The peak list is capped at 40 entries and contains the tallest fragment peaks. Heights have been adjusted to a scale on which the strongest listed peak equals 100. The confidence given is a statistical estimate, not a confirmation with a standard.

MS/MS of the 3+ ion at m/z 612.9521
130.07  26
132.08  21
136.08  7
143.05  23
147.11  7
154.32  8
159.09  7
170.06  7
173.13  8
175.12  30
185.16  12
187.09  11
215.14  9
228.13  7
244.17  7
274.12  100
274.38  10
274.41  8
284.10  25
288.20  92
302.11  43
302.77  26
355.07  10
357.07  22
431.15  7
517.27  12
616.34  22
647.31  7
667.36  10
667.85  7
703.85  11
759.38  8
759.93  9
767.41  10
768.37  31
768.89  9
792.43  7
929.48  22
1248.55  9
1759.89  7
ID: DWEINDLNAQVNDLR with a sodium ion in place of a proton (+21.982 Da) (unlocalised)
Confidence: 90%
Alternative assignments: none
Protein's organism: Drosophila melanogaster; Observed mass: 1835.834 Da
Fragment annotation: immonium W (159.09) | y1 (175.12) | internal-IN (228.13) | a2 (274.12) | b2-H2O (284.10) | y2 (288.20) | b2 (302.11) | b3 (431.15) | y4 (517.27) | y5 (616.34) | y11++ (647.31) | y12++ (703.85) | y13-H2O++ (759.38) | y13++ (768.37) | y8 (929.48)

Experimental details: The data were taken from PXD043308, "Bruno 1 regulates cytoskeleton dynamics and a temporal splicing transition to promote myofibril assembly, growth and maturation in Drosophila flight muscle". Sample origin: Drosophila melanogaster. The proteins underwent trypsin digestion. Acquired on Q Exactive HF with HCD.